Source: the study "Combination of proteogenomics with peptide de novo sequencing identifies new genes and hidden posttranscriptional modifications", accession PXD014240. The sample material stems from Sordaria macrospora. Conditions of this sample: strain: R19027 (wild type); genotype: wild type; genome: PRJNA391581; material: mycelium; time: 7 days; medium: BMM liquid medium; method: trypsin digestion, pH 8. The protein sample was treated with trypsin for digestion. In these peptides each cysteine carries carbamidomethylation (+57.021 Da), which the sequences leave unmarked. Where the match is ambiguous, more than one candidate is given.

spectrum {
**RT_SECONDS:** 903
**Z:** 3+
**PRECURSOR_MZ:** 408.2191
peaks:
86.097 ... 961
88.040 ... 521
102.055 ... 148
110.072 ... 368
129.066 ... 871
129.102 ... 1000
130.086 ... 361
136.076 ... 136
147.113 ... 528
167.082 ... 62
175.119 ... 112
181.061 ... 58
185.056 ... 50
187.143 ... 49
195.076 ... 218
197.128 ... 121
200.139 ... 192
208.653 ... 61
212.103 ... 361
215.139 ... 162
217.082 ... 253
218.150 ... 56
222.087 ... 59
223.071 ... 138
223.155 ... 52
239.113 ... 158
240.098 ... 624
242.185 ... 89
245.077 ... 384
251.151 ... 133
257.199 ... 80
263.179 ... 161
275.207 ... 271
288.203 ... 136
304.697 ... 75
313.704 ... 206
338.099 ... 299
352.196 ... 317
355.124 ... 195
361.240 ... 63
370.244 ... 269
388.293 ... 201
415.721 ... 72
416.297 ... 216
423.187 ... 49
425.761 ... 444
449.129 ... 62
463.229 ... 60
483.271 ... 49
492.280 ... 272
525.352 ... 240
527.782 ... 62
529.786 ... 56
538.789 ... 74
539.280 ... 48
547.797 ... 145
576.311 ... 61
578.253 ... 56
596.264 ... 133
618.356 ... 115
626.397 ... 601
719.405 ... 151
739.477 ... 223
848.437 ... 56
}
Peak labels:
- y1+ +K, 147.113
- y2+ +K, 275.207
- y3+ +I, 388.293
- y4+ +H, 525.352
- y4++, 263.179
- y5+ +T, 626.397
- y5++, 313.704
- y6+ +I, 739.477
- y6++, 370.244
- y8++ +DE, 492.280
- b2+ +(-17.03)-QQ, 240.098
- b3+ +D, 355.124
- y1-H2O+, 129.102
- y1-NH3+, 130.086
- y2-H2O+, 257.199
- y5-H2O++, 304.697
- y6-H2O++, 361.240
- y7-H2O++, 425.761
- y8-H2O++, 483.271
- y9-NH3++, 547.797
- b2-H2O+, 222.087
- b2-NH3+, 223.071
- b3-NH3+, 338.099
- a2+, 212.103
- int(IT-CO), 187.143
- int(IT-H2O), 197.128
- int(IT), 215.139
- int(DE-CO), 217.082
- int(HI-CO), 223.155
- int(TH), 239.113
- int(IK), 242.185
- int(DE), 245.077
- int(HI), 251.151
- int(ITH), 352.196
- Imm-L/I, 86.097
- Imm-D, 88.040
- Imm-E, 102.055
- Imm-H, 110.072
Peptide call: (-17.03)-QQDEITHIKK, probability 99%
Modified residues: cyclisation to pyroglutamate on the N-terminus; Formula: C53H87N15O18; Calculated mass: 1221.6354 Da; Precursor mass error: +0.1 ppm; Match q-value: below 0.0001; Source protein: ABC transporter domain-containing protein (SMACR_05099, A0A8S8ZWU8); Order taken from the database: Q1-Q2